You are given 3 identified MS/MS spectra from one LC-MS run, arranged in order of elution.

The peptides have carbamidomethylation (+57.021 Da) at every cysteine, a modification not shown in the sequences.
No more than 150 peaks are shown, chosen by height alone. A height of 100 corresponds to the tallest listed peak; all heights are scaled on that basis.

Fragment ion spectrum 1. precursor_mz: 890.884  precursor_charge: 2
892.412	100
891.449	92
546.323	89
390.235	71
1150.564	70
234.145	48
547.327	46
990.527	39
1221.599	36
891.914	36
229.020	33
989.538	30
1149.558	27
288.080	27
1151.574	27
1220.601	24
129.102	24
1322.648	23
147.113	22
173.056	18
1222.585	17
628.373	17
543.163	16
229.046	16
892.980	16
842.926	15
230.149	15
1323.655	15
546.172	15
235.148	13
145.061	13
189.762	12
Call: GDN[+0.9840]GDTACSNEIGVGVSK (firm, 98%)
Chemical formula: C69H113N21O32S | Matched intensity: 48%
Peaks accounted for: [(129.102, "y1-H2O"), (145.061, "a2"), (147.113, "y1"), (173.056, "b2"), (234.145, "y2"), (235.148, "y2 isotope"), (288.080, "b3"), (390.235, "y4"), (543.163, "b6-H2O"), (546.323, "y6"), (547.327, "y6 isotope"), (989.538, "y10"), (1149.558, "y11"), (1220.601, "y12"), (1221.599, "y12 isotope")]

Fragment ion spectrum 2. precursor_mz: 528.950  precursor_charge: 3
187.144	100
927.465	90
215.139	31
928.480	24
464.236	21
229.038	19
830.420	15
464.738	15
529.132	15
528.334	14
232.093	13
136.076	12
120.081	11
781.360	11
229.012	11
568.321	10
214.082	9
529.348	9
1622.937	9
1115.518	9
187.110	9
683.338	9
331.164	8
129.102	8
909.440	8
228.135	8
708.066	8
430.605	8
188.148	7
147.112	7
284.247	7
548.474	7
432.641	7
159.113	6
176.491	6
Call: TLVSGSLPFDGHNLK (good, 90%)
Chemical formula: C71H113N19O22 | Matched intensity: 63% | Peptide ends: one end was not made by the enzyme
Peaks accounted for: [(120.081, "imm F"), (129.102, "y1-H2O"), (147.112, "y1"), (187.144, "a2"), (188.148, "a2 isotope"), (214.082, "internal SGS-H2O"), (215.139, "b2"), (228.135, "internal NL"), (232.093, "internal SGS"), (464.236, "y8 2+"), (464.738, "y8 2+ isotope"), (568.321, "y5"), (683.338, "y6"), (830.420, "y7"), (927.465, "y8")]

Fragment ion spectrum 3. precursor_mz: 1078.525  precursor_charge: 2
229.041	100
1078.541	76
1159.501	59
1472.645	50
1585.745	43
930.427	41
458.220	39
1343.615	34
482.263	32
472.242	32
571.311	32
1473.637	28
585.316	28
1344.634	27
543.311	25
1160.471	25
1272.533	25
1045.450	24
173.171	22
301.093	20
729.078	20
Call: VTEQLIEAINN[+0.9840]GDFEAYTK (good, 90%)
Chemical formula: C95H146N22O35 | Matched intensity: 53%
Peaks accounted for: [(458.220, "b4"), (472.242, "internal TEQL"), (482.263, "y4"), (571.311, "b5"), (930.427, "y8"), (1045.450, "y9"), (1159.501, "y10"), (1343.615, "y12"), (1472.645, "y13"), (1473.637, "y13 isotope"), (1585.745, "y14")]

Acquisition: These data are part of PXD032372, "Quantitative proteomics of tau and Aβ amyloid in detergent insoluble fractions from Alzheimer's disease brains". Sample organism: Homo sapiens. Conditions of this sample: material: frontal cortex; clinical group: Alzheimer's disease. Cleavage enzyme: trypsin. The instrument in this experiment was Orbitrap Eclipse; ions were fragmented by HCD.